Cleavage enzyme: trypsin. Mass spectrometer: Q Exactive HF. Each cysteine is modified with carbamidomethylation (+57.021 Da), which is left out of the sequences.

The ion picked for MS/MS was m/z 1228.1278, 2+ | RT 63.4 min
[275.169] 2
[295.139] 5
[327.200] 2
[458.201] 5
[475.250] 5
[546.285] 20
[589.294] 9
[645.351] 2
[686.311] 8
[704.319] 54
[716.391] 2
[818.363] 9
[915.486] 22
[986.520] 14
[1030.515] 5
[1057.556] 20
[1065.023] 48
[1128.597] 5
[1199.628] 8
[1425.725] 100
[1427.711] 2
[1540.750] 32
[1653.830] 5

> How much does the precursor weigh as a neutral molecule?
2454.241 Da, i.e. (m/z − 1.00728) × 2.

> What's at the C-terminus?
K = lysine.

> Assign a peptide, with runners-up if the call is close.
VLNPGGTYLDPEAAAAGAAAVAAQ(+0.98)GAK - probable

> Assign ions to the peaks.
1425.725	y17
1065.023	y24++
1540.750	b16
915.486	b9
1057.556	y13
546.285	y6
986.520	y12
589.294	int. PGGTYL
1199.628	y15
1128.597	y14
1653.830	y19
1030.515	b10
475.250	y5
327.200	b3
275.169	y3
645.351	y7
716.391	y8

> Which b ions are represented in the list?
b3, b9, b10 and b16.

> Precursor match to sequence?
Calculation gives m/z 1228.1268, hence an error of +0.8 ppm.

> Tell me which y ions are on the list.
y3, y5, y6, y7, y8, y12, y13, y14, y15, y17, y19 and y24.

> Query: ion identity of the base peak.
Peak m/z 1425.725 -> y17: the last 17 residues (PEAAAAGAAAVAAQGAK), charge 1+.